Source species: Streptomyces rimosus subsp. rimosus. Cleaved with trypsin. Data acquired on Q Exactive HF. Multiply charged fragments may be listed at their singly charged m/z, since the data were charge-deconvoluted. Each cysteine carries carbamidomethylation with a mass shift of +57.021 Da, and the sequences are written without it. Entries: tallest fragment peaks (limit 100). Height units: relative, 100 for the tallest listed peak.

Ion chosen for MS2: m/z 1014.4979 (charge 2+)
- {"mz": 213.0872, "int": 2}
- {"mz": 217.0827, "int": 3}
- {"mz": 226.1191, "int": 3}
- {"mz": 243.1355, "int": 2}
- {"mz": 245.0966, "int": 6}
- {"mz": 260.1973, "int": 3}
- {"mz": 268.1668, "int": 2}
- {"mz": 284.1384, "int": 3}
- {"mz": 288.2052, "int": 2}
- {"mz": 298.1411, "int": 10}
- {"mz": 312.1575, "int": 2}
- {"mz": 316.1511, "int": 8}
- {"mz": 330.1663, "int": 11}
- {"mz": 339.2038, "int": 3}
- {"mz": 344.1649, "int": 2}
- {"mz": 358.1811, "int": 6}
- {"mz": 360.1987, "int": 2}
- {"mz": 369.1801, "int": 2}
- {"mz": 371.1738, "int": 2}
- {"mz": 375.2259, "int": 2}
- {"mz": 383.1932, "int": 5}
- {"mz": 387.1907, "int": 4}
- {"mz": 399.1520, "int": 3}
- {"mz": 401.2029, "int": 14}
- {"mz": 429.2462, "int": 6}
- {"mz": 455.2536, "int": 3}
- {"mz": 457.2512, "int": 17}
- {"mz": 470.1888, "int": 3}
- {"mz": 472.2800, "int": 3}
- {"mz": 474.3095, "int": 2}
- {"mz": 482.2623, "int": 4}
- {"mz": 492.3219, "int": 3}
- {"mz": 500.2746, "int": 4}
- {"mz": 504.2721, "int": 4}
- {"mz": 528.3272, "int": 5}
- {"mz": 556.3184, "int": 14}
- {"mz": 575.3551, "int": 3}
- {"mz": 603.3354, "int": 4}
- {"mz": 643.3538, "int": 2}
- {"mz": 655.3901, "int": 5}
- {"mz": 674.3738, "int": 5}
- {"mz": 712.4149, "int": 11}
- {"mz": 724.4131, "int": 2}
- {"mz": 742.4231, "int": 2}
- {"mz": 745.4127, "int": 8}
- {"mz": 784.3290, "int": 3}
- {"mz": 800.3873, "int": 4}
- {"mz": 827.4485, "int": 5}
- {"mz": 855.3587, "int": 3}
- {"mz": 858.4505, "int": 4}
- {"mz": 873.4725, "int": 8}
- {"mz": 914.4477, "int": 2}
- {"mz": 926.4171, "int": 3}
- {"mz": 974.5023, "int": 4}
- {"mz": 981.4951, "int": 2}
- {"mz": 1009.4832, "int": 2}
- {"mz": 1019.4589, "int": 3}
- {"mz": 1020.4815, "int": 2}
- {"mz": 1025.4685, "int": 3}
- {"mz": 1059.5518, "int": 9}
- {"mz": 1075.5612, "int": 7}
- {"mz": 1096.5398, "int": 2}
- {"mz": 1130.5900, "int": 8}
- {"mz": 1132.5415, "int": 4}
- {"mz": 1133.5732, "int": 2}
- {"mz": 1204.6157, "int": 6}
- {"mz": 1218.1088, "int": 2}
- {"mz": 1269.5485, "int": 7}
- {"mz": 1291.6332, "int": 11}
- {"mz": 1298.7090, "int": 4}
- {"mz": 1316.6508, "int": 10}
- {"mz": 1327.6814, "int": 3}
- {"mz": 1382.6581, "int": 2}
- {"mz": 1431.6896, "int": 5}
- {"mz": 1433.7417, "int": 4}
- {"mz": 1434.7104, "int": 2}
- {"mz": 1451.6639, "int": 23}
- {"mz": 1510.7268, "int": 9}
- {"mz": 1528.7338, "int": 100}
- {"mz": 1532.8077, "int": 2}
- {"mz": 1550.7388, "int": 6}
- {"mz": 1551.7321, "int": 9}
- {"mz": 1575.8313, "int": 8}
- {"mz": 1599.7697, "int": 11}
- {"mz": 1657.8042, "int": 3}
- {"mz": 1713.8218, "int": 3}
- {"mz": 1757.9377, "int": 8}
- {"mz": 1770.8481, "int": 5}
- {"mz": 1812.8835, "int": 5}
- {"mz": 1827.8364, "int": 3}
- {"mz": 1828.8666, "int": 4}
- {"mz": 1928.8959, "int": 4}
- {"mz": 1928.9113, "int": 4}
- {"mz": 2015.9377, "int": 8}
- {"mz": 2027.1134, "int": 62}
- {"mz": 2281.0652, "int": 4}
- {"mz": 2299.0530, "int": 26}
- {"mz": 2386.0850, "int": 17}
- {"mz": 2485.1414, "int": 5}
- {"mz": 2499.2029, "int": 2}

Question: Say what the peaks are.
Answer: {"y2": 260.1973, "y3": 375.2259, "y4": 504.2721, "y5": 603.3354, "y6": 674.3738, "y7": 745.4127, "y8": 873.4725, "y9": 1059.5518, "y10": 1130.5900, "y12": 1316.6508, "y13": 1431.6896, "y14": 1528.7338, "y15": 1599.7697, "y15^2": 800.3873, "y18": 1928.9113, "b3": 316.1511, "b5": 500.2746, "y14-18": 1510.7268, "b3-18": 298.1411, "b5-18": 482.2623, "a5": 472.2800, "SEL-18 internal": 312.1575, "SEL internal": 330.1663, "PDGE internal": 399.1520, "SELA internal": 401.2029, "PDGEA internal": 470.1888}

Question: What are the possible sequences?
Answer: VSELAPDGEAWQAAVEDLK
Confidence: 0.99

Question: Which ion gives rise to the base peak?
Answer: Assignment for m/z 1528.7338: y14, i.e. the last 14 residues (PDGEAWQAAVEDLK), charge 1+.

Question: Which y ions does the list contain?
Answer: y2, y3, y4, y5, y6, y7, y8, y9, y10, y12, y13, y14, y15 and y18.